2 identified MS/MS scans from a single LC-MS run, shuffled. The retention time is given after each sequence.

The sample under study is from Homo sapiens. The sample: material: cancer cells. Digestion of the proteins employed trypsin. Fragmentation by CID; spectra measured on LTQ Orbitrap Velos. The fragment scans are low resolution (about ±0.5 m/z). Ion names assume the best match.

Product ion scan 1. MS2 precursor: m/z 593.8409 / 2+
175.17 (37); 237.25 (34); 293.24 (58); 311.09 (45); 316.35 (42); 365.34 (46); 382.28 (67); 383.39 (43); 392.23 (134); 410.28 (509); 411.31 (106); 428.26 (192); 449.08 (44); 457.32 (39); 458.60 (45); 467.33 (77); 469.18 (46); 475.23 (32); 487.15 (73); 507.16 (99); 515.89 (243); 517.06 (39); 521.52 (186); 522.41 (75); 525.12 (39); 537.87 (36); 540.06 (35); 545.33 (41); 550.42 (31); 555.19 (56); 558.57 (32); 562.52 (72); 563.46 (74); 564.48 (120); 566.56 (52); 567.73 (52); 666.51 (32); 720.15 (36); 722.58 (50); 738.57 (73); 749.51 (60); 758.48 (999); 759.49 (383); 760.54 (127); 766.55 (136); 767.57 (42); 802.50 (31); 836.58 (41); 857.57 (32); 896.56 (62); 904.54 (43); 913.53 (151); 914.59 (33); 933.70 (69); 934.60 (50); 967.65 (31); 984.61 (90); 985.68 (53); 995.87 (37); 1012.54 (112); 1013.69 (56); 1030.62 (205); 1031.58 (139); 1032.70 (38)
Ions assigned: y1 (175.17), b2-17 (237.25), b9^2+ or y9-18^2+ (507.16), y9^2+ (515.89), y6 (722.58), b7-17 (749.51), b7 (766.55), b7 isotope (767.57), y7 (836.58), b8-17 (896.56), b8 (913.53), b8 isotope (914.59), y8 (933.70), y8 isotope (934.60), a9 (984.61), b9 (1012.54), y9 (1030.62), y9 isotope (1031.58)
Best candidate: RPPNTSLFVR
Match confidence: secure
Recorded at 26.2 min

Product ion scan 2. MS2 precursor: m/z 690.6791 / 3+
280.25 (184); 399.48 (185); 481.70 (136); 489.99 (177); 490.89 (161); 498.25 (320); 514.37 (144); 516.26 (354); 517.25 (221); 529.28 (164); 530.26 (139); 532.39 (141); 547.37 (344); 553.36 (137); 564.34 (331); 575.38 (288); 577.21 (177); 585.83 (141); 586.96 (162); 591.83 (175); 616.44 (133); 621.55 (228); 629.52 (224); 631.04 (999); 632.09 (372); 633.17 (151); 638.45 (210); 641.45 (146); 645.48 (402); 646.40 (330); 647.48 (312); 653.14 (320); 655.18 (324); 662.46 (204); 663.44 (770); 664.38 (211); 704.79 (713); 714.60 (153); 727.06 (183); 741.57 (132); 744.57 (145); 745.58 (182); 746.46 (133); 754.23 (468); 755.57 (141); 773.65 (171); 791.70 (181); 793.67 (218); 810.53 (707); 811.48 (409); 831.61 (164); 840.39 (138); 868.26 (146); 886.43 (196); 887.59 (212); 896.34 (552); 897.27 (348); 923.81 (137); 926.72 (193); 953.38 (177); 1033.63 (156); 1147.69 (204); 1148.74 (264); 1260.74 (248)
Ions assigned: y2 (280.25), b5-18 (498.25), b5 (516.26), y5-17 (547.37), y5 (564.34), b12^2+ (631.04), y6-18 (645.48), y6 (663.44), y6 isotope (664.38), b13^2+ (704.79), b14^2+ (754.23), b15-18^2+ (773.65), y7 (810.53), y7 isotope (811.48), b9 (886.43), b17^2+ (896.34), b18^2+ (953.38), b10 (1033.63), b11 (1147.69), b12 (1260.74)
Best candidate: VEGTEPTTAFNLFVGNLNF
Match confidence: secure
Recorded at 110.2 min